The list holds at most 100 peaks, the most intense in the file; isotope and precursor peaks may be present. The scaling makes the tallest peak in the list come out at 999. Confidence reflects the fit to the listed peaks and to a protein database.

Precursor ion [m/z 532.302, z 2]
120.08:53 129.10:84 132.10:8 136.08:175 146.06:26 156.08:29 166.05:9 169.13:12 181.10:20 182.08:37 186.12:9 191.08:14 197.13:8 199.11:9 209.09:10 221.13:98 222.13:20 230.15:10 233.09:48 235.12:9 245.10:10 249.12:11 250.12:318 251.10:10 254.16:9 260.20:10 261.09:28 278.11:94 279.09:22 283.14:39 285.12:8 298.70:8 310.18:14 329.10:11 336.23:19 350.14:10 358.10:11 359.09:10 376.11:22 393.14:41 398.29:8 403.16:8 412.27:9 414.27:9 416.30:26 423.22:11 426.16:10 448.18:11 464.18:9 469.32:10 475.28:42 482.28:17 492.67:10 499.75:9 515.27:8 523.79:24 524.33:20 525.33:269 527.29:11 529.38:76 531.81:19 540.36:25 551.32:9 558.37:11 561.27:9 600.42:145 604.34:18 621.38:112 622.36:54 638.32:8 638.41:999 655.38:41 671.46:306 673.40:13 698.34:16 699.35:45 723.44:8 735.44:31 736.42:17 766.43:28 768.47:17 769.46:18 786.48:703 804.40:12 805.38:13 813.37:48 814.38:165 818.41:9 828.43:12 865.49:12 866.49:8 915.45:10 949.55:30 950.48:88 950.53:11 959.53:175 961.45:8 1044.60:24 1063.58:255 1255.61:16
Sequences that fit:
1. NYDAALRKI, 0.99
Mods: none
Calculated mass: 1062.5822 Da
Protein match: U3 small nucleolar RNA-associated protein 4 homolog (UTP4, Q969X6)
Position in protein: 322-330
Organism: Homo sapiens
Observed mass: 1062.589 Da
Fragment matches: y1 at 132.10 | immonium Y at 136.08 | a2 at 250.12 | y2 at 260.20 | b2-17 at 261.09 | b2 at 278.11 | y6^2+ at 336.23 | internal-YDA at 350.14 | b3-17 at 376.11 | b3 at 393.14 | y3-18 at 398.29 | internal-AALR at 412.27 | y3 at 416.30 | b4 at 464.18 | internal-ALRK at 469.32 | y8^2+ at 475.28 | precursor-17^2+ at 523.79 | y4 at 529.38 | y5 at 600.42 | y6 at 671.46 | y7-18 at 768.47 | y7-17 at 769.46 | y7 at 786.48 | b7 at 804.40 | y8 at 949.55

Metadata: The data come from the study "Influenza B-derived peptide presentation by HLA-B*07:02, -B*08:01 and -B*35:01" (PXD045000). The sample was sourced from Homo sapiens. Sample conditions: strain: C1R.B*35:01; material: B-lymphoblastoid cells; genotype: transfected with HLA-B*35:01; treatment: uninfected; extract: HLA class I peptides immunopurified with W6/32 antibody; fraction: pool 5. Note that the peptides were measured with no protease digestion. The spectra were recorded on Q Exactive.